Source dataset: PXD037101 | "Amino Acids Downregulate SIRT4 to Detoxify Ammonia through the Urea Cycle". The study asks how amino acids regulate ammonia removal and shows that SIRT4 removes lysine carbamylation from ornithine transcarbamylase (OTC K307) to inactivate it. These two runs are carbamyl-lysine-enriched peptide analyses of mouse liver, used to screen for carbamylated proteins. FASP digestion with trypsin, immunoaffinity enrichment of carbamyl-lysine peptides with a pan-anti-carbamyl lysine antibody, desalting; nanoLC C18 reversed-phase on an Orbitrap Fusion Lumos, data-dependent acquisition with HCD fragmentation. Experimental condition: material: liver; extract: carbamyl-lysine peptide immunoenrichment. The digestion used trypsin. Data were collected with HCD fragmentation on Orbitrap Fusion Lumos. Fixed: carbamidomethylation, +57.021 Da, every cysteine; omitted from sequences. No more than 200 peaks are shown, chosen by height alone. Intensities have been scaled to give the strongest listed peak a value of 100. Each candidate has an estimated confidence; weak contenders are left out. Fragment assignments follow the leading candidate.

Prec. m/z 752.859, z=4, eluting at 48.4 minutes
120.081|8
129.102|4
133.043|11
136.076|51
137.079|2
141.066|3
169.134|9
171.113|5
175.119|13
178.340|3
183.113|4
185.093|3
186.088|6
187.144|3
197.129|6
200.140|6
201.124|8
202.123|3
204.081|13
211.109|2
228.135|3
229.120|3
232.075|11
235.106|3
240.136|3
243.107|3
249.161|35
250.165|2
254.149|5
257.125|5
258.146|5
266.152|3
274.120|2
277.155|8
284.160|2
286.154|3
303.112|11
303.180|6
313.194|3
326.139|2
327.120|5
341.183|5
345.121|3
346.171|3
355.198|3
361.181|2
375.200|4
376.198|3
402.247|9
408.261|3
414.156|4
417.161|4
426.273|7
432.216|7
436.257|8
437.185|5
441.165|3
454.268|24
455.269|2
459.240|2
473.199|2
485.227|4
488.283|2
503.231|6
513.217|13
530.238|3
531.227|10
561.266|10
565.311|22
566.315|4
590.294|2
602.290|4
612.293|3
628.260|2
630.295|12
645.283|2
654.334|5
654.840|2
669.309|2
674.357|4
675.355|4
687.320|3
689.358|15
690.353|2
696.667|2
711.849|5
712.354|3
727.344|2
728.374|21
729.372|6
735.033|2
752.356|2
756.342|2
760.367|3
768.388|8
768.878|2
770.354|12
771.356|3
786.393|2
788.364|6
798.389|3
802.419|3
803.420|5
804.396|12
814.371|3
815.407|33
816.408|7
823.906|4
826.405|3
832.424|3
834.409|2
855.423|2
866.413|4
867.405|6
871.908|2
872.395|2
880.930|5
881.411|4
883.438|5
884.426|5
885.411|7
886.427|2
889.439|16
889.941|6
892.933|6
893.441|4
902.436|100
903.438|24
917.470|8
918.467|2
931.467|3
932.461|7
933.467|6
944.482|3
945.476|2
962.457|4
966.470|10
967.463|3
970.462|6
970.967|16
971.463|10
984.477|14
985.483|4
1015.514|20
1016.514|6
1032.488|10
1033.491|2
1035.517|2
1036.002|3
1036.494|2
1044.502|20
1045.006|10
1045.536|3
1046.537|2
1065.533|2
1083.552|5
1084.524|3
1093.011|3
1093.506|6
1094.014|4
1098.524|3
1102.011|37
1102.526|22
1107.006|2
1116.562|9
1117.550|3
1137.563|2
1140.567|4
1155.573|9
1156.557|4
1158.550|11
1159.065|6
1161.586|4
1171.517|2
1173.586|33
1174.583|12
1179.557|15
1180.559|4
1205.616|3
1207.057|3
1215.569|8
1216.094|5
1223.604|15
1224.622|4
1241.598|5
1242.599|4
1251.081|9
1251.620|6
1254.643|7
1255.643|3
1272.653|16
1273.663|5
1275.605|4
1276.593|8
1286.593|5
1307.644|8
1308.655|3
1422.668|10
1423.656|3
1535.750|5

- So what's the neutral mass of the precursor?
  Result 3007.407 Da; calc: (m/z − 1.00728) × 4.

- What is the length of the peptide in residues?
  25 residues.

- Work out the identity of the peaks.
  175.119 → y1
361.181 → y3
432.216 → y4
561.266 → y5
689.358 → y6
804.396 → y7
917.470 → y8
459.240 → y8++
1032.488 → y9
1179.557 → y10
590.294 → y10++
1307.644 → y11
654.334 → y11++
1422.668 → y12
711.849 → y12++
1535.750 → y13
768.388 → y13++
832.424 → y14++
889.439 → y15++
970.967 → y16++
1044.502 → y17++
696.667 → y17+++
1102.011 → y18++
1158.550 → y19++
1215.569 → y20++
1251.081 → y21++
834.409 → y21+++
1286.593 → y22++
277.155 → b2
437.185 → b3
902.436 → b23+++
286.154 → y2-H2O
823.906 → y14-NH3++
880.930 → y15-NH3++
962.457 → y16-NH3++
1035.517 → y17-H2O++
1036.002 → y17-NH3++
1093.011 → y18-H2O++
1093.506 → y18-NH3++
1207.057 → y20-NH3++
788.364 → b7-H2O
249.161 → a2
186.088 → int(AN)
200.140 → int(NI-CO)
204.081 → int(CA-CO)
228.135 → int(NI)
232.075 → int(CA)
240.136 → int(KE-H2O)
243.107 → int(NQ)
257.125 → int(AAN)
258.146 → int(KE)
274.120 → int(LC)
303.112 → int(CAA)
120.081 → imm. F
133.043 → imm. C(cam)
136.076 → imm. Y
137.079 → imm. Y 13C
250.165 → a2 13C
654.840 → y11++ 13C
712.354 → y12++ 13C
889.941 → y15++ 13C
918.467 → y8 13C
971.463 → y16++ 13C
1033.491 → y9 13C
1045.006 → y17++ 13C
1094.014 → y18-NH3++ 13C
1180.559 → y10 13C
1308.655 → y11 13C

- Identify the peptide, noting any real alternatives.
  #1 YLCAANIDFYNQLDKFDIDKEAGER: 99%
Likely co-fragmented peptide: EVDDLEQWIAER (2+, m/z 751.86): b2 229.120, y3 375.200, y4 488.283, y5 674.357, y6 802.419, y7 931.467